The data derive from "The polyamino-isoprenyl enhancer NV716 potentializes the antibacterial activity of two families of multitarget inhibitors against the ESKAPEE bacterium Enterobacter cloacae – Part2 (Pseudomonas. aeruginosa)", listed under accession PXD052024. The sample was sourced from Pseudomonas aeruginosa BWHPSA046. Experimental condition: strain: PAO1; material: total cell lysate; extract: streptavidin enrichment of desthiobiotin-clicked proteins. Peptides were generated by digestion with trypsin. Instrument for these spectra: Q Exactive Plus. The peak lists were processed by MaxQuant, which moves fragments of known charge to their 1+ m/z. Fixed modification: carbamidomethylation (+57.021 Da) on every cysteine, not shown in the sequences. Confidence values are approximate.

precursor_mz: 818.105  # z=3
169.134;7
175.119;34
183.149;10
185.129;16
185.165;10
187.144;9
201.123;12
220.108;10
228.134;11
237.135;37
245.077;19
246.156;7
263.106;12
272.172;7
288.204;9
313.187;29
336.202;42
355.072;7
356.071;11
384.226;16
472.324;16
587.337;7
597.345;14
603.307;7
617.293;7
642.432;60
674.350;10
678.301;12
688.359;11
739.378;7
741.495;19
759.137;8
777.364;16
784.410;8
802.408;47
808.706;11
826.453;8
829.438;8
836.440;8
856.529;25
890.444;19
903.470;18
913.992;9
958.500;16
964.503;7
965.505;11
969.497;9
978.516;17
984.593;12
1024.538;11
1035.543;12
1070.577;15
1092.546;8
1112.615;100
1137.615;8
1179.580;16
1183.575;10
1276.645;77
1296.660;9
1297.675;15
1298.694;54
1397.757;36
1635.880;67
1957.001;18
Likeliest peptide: ALQAIEGLKGDNEEQN[Deamidated]VGIALLR (98%)
Calculated monoisotopic mass: 2451.2969 Da | Share of listed intensity explained: 24% | Bonds covered: 12 of 22 | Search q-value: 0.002
Assignments: {"175.119": "y1", "185.129": "b2", "288.204": "y2", "313.187": "b3", "384.226": "b4", "472.324": "y4", "642.432": "y6", "741.495": "y7", "856.529": "y8", "913.992": "y17^2", "969.497": "y18-H2O^2", "978.516": "y18^2", "984.593": "y9", "1070.577": "y20^2"}